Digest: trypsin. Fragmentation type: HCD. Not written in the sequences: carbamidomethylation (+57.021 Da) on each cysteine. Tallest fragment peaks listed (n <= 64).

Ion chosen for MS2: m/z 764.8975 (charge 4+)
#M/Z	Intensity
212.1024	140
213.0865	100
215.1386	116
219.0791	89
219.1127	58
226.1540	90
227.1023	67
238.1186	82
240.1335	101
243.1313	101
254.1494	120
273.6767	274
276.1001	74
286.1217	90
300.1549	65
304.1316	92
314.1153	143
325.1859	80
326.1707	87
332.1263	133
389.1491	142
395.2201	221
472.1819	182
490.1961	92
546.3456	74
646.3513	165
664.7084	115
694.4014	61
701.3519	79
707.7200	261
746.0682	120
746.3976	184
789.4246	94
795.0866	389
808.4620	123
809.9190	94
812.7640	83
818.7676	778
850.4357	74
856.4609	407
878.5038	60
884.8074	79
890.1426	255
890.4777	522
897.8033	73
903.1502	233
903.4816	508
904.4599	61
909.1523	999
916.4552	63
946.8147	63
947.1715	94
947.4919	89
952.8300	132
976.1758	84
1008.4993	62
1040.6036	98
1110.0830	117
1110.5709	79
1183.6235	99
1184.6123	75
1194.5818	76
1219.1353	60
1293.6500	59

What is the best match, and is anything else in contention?
[Acetyl]-ASMGTLAFDEYGRPFLIIKDQDRKSR
Match probability: 99%

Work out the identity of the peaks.
- 215.1386: internal TL
- 219.0791: internal SM
- 219.1127: internal AF
- 273.6767: y4++
- 276.1001: internal SMG
- 304.1316: a3
- 314.1153: b3-H2O
- 332.1263: b3
- 389.1491: b4
- 395.2201: y6++
- 472.1819: b5-H2O
- 490.1961: b5
- 546.3456: y4
- 664.7084: y16+++
- 707.7200: y17+++
- 746.0682: y18+++
- 746.3976: y18+++ isotope
- 789.4246: y6
- 795.0866: y19+++
- 808.4620: y13++
- 818.7676: y20+++
- 856.4609: y21+++
- 890.1426: y22+++
- 890.4777: y22+++ isotope
- 904.4599: y7
- 909.1523: y23+++
- 952.8300: y24+++
- 1110.0830: y18-NH3++
- 1183.6235: y19-NH3++
- 1219.1353: y20-NH3++

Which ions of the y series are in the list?
y4, y6, y7, y13, y16, y17, y18, y19, y20, y21, y22, y23 and y24.